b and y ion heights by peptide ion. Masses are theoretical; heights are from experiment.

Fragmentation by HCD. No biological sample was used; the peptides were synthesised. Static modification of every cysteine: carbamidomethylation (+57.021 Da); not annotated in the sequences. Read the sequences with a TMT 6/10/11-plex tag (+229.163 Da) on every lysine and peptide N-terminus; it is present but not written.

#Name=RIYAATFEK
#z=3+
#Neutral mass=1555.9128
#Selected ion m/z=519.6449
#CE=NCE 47
mz[193.639]=50 (b1²⁺)
mz[250.181]=12 (b2²⁺)
mz[326.697]=1 (y3²⁺)
mz[331.713]=28 (b3²⁺)
mz[367.232]=25 (b4²⁺)
mz[376.276]=100 (y1)
mz[386.271]=36 (b1)
mz[402.750]=20 (b5²⁺)
mz[453.274]=12 (b6²⁺)
mz[499.355]=7 (b2)
mz[505.318]=85 (y2)
mz[526.808]=3 (b7²⁺)
mz[591.329]=2 (b8²⁺)
mz[652.387]=33 (y3)
mz[662.419]=14 (b3)
mz[733.456]=17 (b4)
mz[753.434]=10 (y4)
mz[804.493]=10 (b5)
mz[824.472]=4 (y5)
mz[895.509]=2 (y6)
mz[905.541]=6 (b6)
mz[1052.609]=1 (b7)
mz[1058.572]=1 (y7)
mz[1181.652]=2 (b8)
END

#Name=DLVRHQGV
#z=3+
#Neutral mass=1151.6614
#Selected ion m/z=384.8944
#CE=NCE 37
mz[118.086]=20 (y1)
mz[175.108]=14 (y2)
mz[345.197]=56 (b1)
mz[357.229]=100 (b4²⁺)
mz[404.743]=3 (y7²⁺)
mz[425.758]=47 (b5²⁺)
mz[458.281]=42 (b2)
mz[489.788]=9 (b6²⁺)
mz[518.298]=6 (b7²⁺)
mz[557.350]=23 (b3)
mz[596.326]=5 (y5)
mz[695.395]=2 (y6)
mz[713.451]=19 (b4)
END

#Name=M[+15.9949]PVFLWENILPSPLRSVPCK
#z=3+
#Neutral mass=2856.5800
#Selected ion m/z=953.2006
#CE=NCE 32
mz[376.276]=14 (y1)
mz[377.206]=100 (b1)
mz[633.359]=57 (y3)
mz[685.395]=57 (y10²⁺)
mz[741.937]=29 (y11²⁺)
mz[833.479]=29 (b5)
mz[855.500]=43 (y13²⁺)
mz[920.022]=14 (y14²⁺)
mz[1013.061]=29 (y15²⁺)
mz[1069.603]=14 (y16²⁺)
mz[1143.138]=29 (y17²⁺)
mz[1241.198]=86 (y19²⁺)
mz[1369.782]=29 (y10)
END

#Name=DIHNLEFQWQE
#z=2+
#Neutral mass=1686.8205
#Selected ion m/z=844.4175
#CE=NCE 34
mz[148.060]=1 (y1)
mz[345.197]=28 (b1)
mz[411.737]=46 (b5²⁺)
mz[458.281]=22 (b2)
mz[462.198]=5 (y3)
mz[476.258]=100 (b6²⁺)
mz[549.793]=28 (b7²⁺)
mz[595.340]=24 (b3)
mz[613.822]=20 (b8²⁺)
mz[706.862]=3 (b9²⁺)
mz[709.383]=23 (b4)
mz[770.891]=2 (b10²⁺)
mz[822.467]=12 (b5)
mz[951.510]=20 (b6)
mz[1098.578]=8 (b7)
mz[1226.637]=8 (b8)
END

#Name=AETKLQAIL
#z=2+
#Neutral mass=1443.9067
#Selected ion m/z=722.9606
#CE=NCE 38
mz[245.186]=2 (y2)
mz[301.207]=11 (b1)
mz[430.250]=13 (b2)
mz[444.781]=17 (b4²⁺)
mz[501.323]=21 (b5²⁺)
mz[531.298]=5 (b3)
mz[565.353]=100 (b6²⁺)
mz[600.871]=100 (b7²⁺)
mz[657.413]=36 (b8²⁺)
mz[888.555]=2 (b4)
mz[914.624]=2 (y6)
mz[1001.640]=1 (b5)
mz[1015.671]=3 (y7)
mz[1129.698]=3 (b6)
mz[1144.714]=2 (y8)
END